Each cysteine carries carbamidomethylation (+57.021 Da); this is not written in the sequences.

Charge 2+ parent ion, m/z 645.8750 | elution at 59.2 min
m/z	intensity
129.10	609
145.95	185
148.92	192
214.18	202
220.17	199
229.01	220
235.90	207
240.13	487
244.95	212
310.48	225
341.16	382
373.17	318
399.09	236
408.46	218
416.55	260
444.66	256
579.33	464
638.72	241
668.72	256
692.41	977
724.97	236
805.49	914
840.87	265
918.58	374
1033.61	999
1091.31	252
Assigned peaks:
579.33,y_5
692.41,y_6
805.49,y_7
918.58,y_8
1033.61,y_9
373.17,b_3
240.13,b_2-H2O
Best candidate: EKDLILFSAVR (confidence 99%)
Modifications: none
Monoisotopic mass: 1289.7343 Da
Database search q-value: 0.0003
Source protein: Erythrocyte membrane-associated antigen, putative (PBANKA_0801200, A0A509AI48)
Residues: 1883-1893
Precursor neutral mass: 1289.735 Da
Stretches of unproven order: E1-K2, F7-R11

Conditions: Sample source (organism): Plasmodium berghei ANKA. Conditions of this sample: strain: ANKA. Protease used: trypsin. Spectrometer: Orbitrap Fusion Lumos.